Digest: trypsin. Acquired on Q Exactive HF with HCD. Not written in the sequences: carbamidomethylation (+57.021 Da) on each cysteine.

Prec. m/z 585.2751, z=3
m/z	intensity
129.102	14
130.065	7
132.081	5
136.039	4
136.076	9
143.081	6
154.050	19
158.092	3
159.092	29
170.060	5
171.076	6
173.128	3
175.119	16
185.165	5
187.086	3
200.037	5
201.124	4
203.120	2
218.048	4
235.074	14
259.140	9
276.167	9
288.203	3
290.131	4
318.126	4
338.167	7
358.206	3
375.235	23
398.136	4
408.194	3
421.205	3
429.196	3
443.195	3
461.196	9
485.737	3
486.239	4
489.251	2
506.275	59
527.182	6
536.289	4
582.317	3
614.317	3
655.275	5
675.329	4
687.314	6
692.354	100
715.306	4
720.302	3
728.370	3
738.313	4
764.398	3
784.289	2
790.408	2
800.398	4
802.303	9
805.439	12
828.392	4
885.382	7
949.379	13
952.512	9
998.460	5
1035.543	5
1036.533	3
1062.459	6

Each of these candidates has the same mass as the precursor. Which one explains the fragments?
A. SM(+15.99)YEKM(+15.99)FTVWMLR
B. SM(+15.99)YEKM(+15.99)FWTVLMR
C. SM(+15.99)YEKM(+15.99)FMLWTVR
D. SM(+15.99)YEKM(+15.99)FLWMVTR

Answer: D (SM(+15.99)YEKM(+15.99)FLWMVTR). In terms of matched b and y ions, the counts are 11 for A, 10 for B, 11 for C and 15 for D.

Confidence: confident
Peak annotations: 136.08 = imm(Y), 158.09 = y1-NH3+, 159.09 = imm(W), 171.08 = b2-CH4SO+, 173.13 = VT-CO internal, 175.12 = y1+, 201.12 = VT internal, 235.07 = b2+, 259.14 = y2-NH3+, 276.17 = y2+, 290.13 = WM-CO internal, 318.13 = WM internal, 338.17 = y5-NH3++, 358.21 = y3-NH3+, 375.24 = y3+, 398.14 = b3+, 408.19 = M(+15.99)FL internal, 421.21 = YEK internal, 489.25 = y4-NH3+, 506.28 = y4+, 527.18 = b4+, 536.29 = KM(+15.99)FL internal, 614.32 = y9++, 655.28 = b5+, 675.33 = y5-NH3+, 692.35 = y5+, 738.31 = b6-CH4SO+, 802.30 = b6+, 805.44 = y6+, 885.38 = b7-CH4SO+, 949.38 = b7+, 952.51 = y7+, 998.46 = b8-CH4SO+, 1035.54 = y8-CH4SO+, 1062.46 = b8+